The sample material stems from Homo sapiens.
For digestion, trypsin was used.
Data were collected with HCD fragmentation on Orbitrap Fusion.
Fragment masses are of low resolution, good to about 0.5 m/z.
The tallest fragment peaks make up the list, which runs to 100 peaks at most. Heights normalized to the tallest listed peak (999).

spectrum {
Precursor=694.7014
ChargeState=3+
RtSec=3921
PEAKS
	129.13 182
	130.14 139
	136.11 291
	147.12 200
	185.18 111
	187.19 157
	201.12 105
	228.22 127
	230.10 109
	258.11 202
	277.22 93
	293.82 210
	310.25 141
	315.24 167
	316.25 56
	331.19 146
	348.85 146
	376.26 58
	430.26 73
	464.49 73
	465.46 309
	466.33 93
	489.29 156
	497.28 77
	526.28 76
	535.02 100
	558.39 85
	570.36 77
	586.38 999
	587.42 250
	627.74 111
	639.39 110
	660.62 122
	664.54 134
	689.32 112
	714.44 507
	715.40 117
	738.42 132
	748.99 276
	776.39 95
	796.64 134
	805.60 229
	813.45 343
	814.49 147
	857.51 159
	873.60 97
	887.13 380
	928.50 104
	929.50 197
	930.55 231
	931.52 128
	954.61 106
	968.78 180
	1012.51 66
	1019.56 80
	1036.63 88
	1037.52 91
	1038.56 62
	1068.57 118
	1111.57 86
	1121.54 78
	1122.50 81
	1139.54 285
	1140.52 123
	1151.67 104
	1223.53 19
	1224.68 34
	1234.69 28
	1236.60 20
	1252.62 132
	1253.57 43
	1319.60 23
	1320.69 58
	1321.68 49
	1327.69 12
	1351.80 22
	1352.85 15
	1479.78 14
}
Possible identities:
#1 RVQLEELRDDLELYYK | 0.99
Elemental formula: C93H148N24O30
Precursor error: +1.5 ppm
Protein match: Conserved oligomeric Golgi complex subunit 2 (COG2, Q14746)
Position in protein: 39-54
Species: Homo sapiens
Precursor neutral mass: 2081.082 Da
Order not shown by the fragments: R1-L4, L7-D9, L11-E12
Fragment annotation:
586.38,y4
887.13,b14++
136.11,immonium Y
1139.54,b9
748.99,b12++
587.42,y4 isotope
805.60,b13++
293.82,y4++
147.12,y1
968.78,b15++
310.25,y2
664.54,y10++
796.64,b13-H2O++
738.42,b6-NH3
228.22,a2
1140.52,b9 isotope
627.74,b10++
954.61,y15-H2O++
1121.54,b9-H2O
497.28,b4
570.36,b9++
1236.60,b10-H2O
1479.78,b12-NH3
1327.69,y10